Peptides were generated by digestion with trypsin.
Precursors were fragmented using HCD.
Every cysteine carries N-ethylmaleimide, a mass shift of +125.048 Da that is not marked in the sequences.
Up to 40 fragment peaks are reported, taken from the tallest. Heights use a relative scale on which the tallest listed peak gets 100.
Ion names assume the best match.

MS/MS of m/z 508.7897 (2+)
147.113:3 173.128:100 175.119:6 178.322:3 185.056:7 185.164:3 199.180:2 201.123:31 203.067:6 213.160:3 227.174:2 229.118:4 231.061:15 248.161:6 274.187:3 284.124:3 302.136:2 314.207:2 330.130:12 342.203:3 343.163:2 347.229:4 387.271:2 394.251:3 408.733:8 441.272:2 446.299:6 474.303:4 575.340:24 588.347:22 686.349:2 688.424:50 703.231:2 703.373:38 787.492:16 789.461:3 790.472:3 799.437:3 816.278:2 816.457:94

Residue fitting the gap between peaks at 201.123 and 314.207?
The separation is 113.084, consistent with leucine or isoleucine (L/I) at residue mass 113.084.

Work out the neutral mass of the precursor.
Using (m/z − 1.00728) × 2, the mass is 1015.565 Da.

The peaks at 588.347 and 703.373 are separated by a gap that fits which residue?
The separation is 115.026, consistent with aspartate (D) at residue mass 115.027.

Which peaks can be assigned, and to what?
a2 (173.128), y1 (175.119), internal-LV-CO (185.164), internal-IL-CO (199.180), b2 (201.123), internal-LV (213.160), internal-IL (227.174), internal-LD (229.118), y2 (274.187), b3 (314.207), internal-ILD (342.203), internal-LDN (343.163), y3 (387.271), y7++ (408.733), y4 (474.303), y5 (588.347), y6-NH3 (686.349), y6 (703.373), y7-NH3 (799.437), y7 (816.457)

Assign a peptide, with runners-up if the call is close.
- SILDNSLVR [high, 99%]